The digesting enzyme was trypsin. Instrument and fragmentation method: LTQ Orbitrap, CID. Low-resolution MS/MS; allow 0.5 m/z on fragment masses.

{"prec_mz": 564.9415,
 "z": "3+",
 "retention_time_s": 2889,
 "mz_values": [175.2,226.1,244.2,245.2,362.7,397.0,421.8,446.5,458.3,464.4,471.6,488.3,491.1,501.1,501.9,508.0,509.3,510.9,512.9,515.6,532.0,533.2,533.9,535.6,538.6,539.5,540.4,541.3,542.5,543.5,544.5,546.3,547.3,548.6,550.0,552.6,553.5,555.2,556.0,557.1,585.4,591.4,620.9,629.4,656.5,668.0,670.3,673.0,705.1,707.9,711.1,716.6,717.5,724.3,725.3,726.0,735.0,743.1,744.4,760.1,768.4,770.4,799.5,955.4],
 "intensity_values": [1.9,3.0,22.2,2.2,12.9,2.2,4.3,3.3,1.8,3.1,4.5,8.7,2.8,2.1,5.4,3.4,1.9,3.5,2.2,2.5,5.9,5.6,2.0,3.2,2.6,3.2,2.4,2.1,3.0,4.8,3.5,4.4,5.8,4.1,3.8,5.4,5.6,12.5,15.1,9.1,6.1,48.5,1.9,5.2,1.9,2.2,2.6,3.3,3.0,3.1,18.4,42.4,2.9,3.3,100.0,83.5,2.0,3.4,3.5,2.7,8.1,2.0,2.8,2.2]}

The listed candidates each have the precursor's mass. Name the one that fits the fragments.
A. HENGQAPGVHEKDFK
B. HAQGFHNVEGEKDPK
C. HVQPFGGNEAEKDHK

B
Compare the matched b and y ions: 1 for A, 11 for B and 3 for C.

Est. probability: 95%
Fragment ions:
* 725.3 = b13++
* 716.6 = b13-H2O++
* 244.2 = y2